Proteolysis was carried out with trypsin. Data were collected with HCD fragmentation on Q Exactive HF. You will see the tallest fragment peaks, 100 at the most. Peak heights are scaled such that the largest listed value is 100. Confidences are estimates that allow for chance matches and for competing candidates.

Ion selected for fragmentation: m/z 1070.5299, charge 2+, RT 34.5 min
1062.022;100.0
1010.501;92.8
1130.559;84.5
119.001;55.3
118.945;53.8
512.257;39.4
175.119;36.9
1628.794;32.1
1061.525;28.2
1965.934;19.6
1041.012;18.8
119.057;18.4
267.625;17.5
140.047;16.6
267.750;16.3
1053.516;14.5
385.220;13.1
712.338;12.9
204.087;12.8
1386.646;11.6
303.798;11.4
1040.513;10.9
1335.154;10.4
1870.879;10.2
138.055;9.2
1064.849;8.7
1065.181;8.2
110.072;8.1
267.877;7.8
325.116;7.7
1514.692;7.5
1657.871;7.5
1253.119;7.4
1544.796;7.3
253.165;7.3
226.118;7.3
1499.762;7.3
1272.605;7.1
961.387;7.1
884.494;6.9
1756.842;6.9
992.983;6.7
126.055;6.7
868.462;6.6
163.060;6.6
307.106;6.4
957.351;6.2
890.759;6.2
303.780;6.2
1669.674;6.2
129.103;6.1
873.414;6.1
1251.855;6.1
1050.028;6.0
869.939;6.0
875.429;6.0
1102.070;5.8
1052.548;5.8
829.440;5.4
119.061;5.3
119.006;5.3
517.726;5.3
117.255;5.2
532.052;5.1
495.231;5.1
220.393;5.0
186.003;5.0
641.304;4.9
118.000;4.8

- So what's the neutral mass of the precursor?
  Neutral mass: 2139.045 Da; formula: (m/z − 1.00728) × 2.

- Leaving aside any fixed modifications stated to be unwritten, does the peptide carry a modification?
  No, none.

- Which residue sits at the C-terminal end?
  Arginine, symbol R.

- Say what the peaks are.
  y1 +R 175.119 | y4 +HAE 512.257 | y5 +E 641.304 | y6 +A 712.338 | y9 +AQV 1010.501 | y11 +FD 1272.605 | y12 +N 1386.646 | y13 +Q 1514.692 | y16 +DLQ 1870.879 | b3 +LRD 385.220 | b7 868.462 | b9 +FD 1130.559 | b13 1499.762 | b14 +E 1628.794 | b17 +HAE 1965.934 | y4-NH3 495.231 | b2-NH3 253.165 | precursor-H2O²⁺ 1061.525 | precursor-NH3²⁺ 1062.022 | H immonium 110.072

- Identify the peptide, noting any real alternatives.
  {"LRDLQQNFDAQVAEHAER": "99%"}

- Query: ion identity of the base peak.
  The peak at m/z 1062.022 belongs to precursor-NH3²⁺, i.e. the whole peptide after loss of ammonia.

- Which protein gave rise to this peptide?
  Major antigen-like (LOC116302485, A0A6P8ILG1, Actinia tenebrosa), residues 2276 to 2293.

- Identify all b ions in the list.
  b3, b7, b9, b13, b14 and b17.